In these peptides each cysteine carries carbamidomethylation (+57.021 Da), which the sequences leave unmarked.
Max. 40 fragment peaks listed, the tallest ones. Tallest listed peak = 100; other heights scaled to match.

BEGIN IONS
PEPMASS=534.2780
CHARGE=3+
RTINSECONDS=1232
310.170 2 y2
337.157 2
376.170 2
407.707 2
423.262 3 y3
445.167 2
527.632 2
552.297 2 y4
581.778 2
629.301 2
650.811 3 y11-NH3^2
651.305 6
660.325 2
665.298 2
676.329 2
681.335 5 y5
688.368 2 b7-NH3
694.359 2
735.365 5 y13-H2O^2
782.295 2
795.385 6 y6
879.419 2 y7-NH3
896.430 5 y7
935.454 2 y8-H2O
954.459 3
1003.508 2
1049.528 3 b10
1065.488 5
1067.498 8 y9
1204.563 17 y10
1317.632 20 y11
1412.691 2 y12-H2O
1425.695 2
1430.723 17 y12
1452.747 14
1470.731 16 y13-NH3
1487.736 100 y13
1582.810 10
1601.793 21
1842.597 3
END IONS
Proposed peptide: LGILHNGTNEEIYK (near certain)
PTMs: none
Monoisotopic mass: 1599.8257 Da
Precursor error: -8.4 ppm
Intensity explained: 71%
Backbone bonds with an ion: 11 of 13
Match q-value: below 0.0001
Order taken from the database: N6-G7, Y13-K14

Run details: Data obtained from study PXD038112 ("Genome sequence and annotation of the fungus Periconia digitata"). In terms of species, the sample is from Periconia digitata. Sample conditions: strain: Y3 (CNCM I-4278); material: mycelium. Peptides were produced with trypsin as the protease. The data come from timsTOF Pro.